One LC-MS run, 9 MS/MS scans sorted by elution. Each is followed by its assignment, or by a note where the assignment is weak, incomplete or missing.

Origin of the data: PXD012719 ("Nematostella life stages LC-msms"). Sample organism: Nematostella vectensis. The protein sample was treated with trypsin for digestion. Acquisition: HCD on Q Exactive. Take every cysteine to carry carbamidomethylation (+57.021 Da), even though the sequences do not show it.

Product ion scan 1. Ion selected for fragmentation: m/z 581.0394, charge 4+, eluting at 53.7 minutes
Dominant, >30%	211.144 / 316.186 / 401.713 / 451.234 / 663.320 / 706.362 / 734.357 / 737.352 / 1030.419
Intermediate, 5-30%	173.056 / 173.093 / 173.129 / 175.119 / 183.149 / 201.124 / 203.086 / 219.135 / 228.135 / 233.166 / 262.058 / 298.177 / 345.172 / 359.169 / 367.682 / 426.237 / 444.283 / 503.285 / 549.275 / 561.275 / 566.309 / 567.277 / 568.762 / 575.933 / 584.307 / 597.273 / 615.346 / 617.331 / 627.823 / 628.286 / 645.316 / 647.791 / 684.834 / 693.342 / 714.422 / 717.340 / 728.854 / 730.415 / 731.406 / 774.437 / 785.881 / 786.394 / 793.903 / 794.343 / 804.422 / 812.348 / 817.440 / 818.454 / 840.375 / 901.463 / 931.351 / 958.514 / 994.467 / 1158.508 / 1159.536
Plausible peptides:
* YRTAGNAIGQSHYDENVKPLS isolated at M+1	very likely, 90%
Chemical formula: C100H154N30O34
What each peak is: 734.357 is b7 | 451.234 is y8^2+ | 663.320 is b6 | 316.186 is y3 | 737.352 is y13^2+ | 706.362 is a7 | 211.144 is int(PL) | 183.149 is int(PL-CO) | 901.463 is y8 | 444.283 is y4 | 367.682 is b7^2+ | 549.275 is b5 | 359.169 is b7-NH3^2+ | 298.177 is y3-H2O | 201.124 is y2-H2O | 994.467 is b18-NH3^2+ | 173.093 is int(TA) | 219.135 is y2 | 645.316 is b6-H2O

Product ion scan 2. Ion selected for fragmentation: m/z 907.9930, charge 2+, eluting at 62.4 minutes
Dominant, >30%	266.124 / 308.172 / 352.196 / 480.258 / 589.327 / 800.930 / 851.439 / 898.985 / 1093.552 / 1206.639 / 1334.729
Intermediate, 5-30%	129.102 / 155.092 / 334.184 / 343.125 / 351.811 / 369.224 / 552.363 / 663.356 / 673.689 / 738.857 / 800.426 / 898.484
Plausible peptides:
* LTHQKLELFDNQSIK isolated at M+1	near certain, 99%
Chemical formula: C81H132N22O25
What each peak is: 266.124 is int(HQ) | 851.439 is y7 | 589.327 is y5 | 800.930 is y13^2+ isotope | 1334.729 is y11 | 352.196 is b3 | 1206.639 is y10 | 898.985 is prec-NH3^2+ | 480.258 is b4 | 1093.552 is y9 | 800.426 is y13^2+ | 129.102 is y1-H2O | 334.184 is b3-H2O | 898.484 is prec-H2O^2+

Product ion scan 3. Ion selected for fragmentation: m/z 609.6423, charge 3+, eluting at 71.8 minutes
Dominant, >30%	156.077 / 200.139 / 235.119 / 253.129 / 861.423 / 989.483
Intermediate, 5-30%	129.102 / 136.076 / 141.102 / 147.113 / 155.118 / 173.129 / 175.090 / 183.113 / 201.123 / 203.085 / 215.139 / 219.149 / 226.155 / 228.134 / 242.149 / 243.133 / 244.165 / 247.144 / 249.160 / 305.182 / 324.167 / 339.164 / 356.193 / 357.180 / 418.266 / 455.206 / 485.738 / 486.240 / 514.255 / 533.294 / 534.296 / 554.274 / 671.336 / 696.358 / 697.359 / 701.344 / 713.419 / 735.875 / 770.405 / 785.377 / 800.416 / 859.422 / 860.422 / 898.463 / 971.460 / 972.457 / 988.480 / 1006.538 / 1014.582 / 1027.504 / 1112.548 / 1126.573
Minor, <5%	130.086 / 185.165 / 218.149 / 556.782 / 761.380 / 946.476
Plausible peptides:
* IENPKTSQEVFVMAPH	near certain, 99%
Chemical formula: C81H127N21O25S
What each peak is: 253.129 is y2 | 235.119 is y2-H2O | 156.077 is y1 | 243.133 is b2 | 215.139 is a2 | 455.206 is y4 | 701.344 is y6 | 1027.504 is b9 | 554.274 is y5 | 324.167 is y3 | 671.336 is int(PKTSQE) | 770.405 is b7 | 514.255 is b9^2+ | 357.180 is b3 | 1126.573 is b10 | 898.463 is b8 | 800.416 is y7 | 339.164 is b3-H2O | 735.875 is y13^2+

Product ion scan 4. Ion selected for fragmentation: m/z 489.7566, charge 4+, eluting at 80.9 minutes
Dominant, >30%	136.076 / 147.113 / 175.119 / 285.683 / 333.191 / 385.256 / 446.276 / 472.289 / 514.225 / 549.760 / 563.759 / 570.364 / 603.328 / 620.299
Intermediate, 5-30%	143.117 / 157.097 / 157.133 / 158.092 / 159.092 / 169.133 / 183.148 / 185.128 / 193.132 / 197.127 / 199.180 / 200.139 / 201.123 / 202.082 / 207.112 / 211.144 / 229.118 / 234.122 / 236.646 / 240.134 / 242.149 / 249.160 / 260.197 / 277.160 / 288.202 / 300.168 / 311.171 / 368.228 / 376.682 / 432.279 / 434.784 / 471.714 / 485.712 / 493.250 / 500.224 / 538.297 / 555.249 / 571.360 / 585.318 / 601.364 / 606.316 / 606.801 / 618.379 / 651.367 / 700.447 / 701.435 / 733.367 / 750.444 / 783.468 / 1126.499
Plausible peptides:
* SNLYHMSHGVLIMSPLR isolated at M+1	near certain, 99%
Chemical formula: C86H139N25O23S2
What each peak is: 563.759 is b10^2+ | 472.289 is y4 | 514.225 is b9^2+ | 385.256 is y3 | 620.299 is b11^2+ | 175.119 is y1 | 136.076 is imm. Y | 603.328 is y5 | 202.082 is b2 | 193.132 is y3^2+ | 288.202 is y2 | 585.318 is y15^3+ | 485.712 is b8^2+ | 1126.499 is b10 | 157.097 is int(GV) | 368.228 is y3-NH3 | 183.148 is int(PL-CO) | 211.144 is int(PL) | 158.092 is y1-NH3 | 555.249 is b10-NH3^2+ | 236.646 is y4^2+

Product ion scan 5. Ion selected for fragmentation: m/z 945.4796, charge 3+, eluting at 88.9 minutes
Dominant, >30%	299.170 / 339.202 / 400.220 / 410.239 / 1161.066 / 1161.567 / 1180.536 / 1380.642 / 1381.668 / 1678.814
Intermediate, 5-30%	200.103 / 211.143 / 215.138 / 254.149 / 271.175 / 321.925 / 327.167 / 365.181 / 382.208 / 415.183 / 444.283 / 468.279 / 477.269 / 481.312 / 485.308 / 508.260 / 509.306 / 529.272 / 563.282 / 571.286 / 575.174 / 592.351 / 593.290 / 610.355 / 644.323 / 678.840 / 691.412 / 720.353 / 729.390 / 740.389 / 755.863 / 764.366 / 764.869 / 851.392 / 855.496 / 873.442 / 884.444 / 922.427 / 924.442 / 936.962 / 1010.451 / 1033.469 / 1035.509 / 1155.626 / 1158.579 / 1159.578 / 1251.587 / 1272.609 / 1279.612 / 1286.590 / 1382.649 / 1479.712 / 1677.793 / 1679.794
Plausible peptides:
* TIQGIPSETTKPESLSEIAMQDTQTK isolated at M+1	very likely, 90%
Chemical formula: C119H201N31O46S
What each peak is: 1161.567 is y21^2+ isotope | 1161.066 is y21^2+ | 400.220 is b4 | 299.170 is int(IQG) | 1677.793 is y15 | 922.427 is y8 | 382.208 is b4-H2O | 644.323 is int(PSETTK) | 592.351 is b6-H2O | 215.138 is b2 | 851.392 is y7 | 477.269 is y4 | 1251.587 is y11 | 1035.509 is y9 | 610.355 is b6 | 720.353 is y6 | 415.183 is int(PSET)

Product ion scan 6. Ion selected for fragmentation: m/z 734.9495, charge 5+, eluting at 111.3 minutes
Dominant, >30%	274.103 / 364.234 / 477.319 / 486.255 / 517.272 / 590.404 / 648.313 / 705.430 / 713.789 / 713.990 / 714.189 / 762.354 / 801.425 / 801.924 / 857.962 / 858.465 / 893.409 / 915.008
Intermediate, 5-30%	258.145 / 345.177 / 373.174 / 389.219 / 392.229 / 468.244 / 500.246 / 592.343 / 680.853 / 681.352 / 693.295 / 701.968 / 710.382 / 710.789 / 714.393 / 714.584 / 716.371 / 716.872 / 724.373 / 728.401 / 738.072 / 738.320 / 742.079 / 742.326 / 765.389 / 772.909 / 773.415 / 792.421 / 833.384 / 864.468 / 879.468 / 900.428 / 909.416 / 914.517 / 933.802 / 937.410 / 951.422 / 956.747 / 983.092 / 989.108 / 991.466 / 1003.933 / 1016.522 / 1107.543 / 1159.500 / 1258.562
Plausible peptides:
* LHLLLDPGSFVEYDKYVEHNCTEFNMQNQK isolated at M+2	very likely, 85%
Chemical formula: C163H242N42O51S2
What each peak is: 364.234 is b3 | 705.430 is b6 | 477.319 is b4 | 648.313 is y5 | 762.354 is y6 | 517.272 is y4 | 590.404 is b5 | 389.219 is y3 | 909.416 is y7 | 500.246 is y4-NH3 | 937.410 is y22^3+ | 258.145 is y2-NH3

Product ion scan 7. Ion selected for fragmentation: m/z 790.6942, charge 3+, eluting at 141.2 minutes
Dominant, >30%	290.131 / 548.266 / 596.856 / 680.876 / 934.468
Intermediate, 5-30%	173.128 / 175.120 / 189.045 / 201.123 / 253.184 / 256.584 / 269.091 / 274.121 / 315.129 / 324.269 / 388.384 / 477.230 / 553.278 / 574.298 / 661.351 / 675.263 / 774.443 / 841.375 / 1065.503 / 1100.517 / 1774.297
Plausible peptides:
* MWTTNGIQADWMCLLANTDK isolated at M+1	toss-up, 55%
* MWTTN[+0.9840]GIQADWMCLLANTDK	long shot, 35%
Deamidation and a 13C precursor both add about 1 Da.
What each peak is under the best match: 934.468 is y8 | 548.266 is y5 | 290.131 is a2 | 1065.503 is y9 | 477.230 is y4 | 774.443 is y7 | 661.351 is y6 | 315.129 is int(QAD) | 274.121 is int(CL)

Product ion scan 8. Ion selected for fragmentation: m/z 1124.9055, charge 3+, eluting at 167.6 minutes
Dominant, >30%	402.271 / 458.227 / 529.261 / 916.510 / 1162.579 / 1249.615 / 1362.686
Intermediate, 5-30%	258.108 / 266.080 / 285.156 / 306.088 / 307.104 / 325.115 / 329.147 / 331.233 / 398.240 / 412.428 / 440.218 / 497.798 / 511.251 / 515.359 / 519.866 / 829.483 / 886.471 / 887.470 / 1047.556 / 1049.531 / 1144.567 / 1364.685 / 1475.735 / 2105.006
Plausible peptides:
* SLQEAP[+15.9949]LFYQGATQSAADLLSDMSNEALAIAK isolated at M+3	very likely, 90%
Chemical formula: C146H233N37O52S
What each peak is: 1249.615 is y12 | 529.261 is b5 | 1362.686 is y13 | 1162.579 is y11 | 402.271 is y4 | 458.227 is b4 | 916.510 is y9 | 329.147 is int(QEA) | 331.233 is y3 | 1364.685 is y26^2+ | 511.251 is b5-H2O | 258.108 is int(QE) | 1047.556 is y10 | 829.483 is y8 | 515.359 is y5 | 1144.567 is y11-H2O | 440.218 is b4-H2O

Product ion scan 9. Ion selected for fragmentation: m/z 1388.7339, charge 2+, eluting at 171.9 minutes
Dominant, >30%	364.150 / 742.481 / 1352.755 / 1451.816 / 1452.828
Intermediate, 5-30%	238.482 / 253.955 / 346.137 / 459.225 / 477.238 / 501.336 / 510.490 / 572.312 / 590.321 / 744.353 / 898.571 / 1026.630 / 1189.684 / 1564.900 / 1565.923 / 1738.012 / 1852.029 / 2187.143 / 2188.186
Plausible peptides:
* EYALLGNYDTALVYYQGVLQQILK isolated at M+1	toss-up, 60%
* EYALLGN[+0.9840]YDTALVYYQGVLQQILK	long shot, 35%
Deamidation and a 13C precursor both add about 1 Da.
What each peak is under the best match: 1352.755 is y11 | 1452.828 is y12 isotope | 742.481 is y6 | 1451.816 is y12 | 364.150 is b3 | 1189.684 is y10 | 1564.900 is y13 | 898.571 is y8 | 1852.029 is y16 | 744.353 is b7-NH3 | 572.312 is b5-H2O | 346.137 is b3-H2O | 501.336 is y4 | 1026.630 is y9 | 477.238 is b4 | 590.321 is b5 | 459.225 is b4-H2O